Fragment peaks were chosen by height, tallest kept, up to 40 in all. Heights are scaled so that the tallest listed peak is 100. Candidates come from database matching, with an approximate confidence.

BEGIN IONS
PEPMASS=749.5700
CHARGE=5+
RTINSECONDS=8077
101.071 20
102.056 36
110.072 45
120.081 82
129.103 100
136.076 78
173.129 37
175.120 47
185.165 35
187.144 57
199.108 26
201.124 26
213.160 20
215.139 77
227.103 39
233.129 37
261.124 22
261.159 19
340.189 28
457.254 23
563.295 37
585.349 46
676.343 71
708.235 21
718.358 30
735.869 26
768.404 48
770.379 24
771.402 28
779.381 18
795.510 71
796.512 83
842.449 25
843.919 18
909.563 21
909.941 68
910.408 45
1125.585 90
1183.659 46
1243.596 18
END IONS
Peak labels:
m/z 101.071: immonium Q
m/z 102.056: immonium E
m/z 120.081: immonium F
m/z 136.076: immonium Y
m/z 173.129: internal TV-CO
m/z 175.120: y1
m/z 199.108: b2-NH3
m/z 201.124: internal TV
m/z 227.103: internal EP
m/z 233.129: internal PY-CO
m/z 261.124: internal PY
m/z 340.189: internal PEL
m/z 457.254: y4
m/z 563.295: y10++
m/z 585.349: y5
m/z 735.869: b14++
m/z 768.404: y14++
m/z 770.379: b8
m/z 779.381: b15++
m/z 842.449: y8
m/z 843.919: b16-H2O++
m/z 909.941: b17++
m/z 1125.585: y10
Putative peptide: KSSPAQGNRQESTVSFNPYEPELAPWAADKGPQR isolated at M+1, 0.90
Calculated monoisotopic mass: 3741.8135 Da | Intensity explained: 53% | Backbone bonds with an ion: 10 of 33 | Protein: Tyrosine-protein kinase SYK (SYK, P43405) | Position in protein: 305-338 | Neutral mass: 3742.814 Da (M+1 peak)

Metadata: This sample is of Homo sapiens origin. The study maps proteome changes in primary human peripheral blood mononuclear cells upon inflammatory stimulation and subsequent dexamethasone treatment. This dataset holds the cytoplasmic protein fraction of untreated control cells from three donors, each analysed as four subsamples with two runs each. Proteins were cut into peptides with trypsin. Frag. method: HCD.